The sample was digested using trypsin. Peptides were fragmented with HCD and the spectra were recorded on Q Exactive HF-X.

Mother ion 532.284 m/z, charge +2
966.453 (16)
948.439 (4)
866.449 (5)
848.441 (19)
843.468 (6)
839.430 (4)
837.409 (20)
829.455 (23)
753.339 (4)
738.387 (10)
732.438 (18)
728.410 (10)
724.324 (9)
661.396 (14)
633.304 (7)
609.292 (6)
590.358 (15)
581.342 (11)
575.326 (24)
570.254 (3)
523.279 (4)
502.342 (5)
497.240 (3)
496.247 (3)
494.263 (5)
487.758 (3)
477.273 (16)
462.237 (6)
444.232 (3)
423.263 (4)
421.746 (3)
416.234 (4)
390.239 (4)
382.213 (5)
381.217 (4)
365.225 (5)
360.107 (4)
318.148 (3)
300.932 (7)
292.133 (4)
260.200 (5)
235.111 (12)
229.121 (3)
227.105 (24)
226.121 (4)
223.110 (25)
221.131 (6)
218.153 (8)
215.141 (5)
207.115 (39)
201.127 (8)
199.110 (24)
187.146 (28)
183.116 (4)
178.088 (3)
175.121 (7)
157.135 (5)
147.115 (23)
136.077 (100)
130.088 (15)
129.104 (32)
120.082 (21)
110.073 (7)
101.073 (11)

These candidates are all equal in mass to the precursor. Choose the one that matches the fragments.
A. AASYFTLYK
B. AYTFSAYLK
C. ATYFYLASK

B. Matched b and y ions stand at 2 for A, 6 for B and 2 for C.

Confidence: very high
Peak assignments:
imm Y: 136.077
a2: 207.115
y1-H2O: 129.104
y7: 829.455
y1: 147.115
imm F: 120.082
y4-NH3: 477.273
y1-NH3: 130.088
b2: 235.111
y5: 581.342
y6: 728.410
y2: 260.200
parent-H2O^2: 523.279
y3: 423.263
y8-H2O^2: 487.758
b3-H2O: 318.148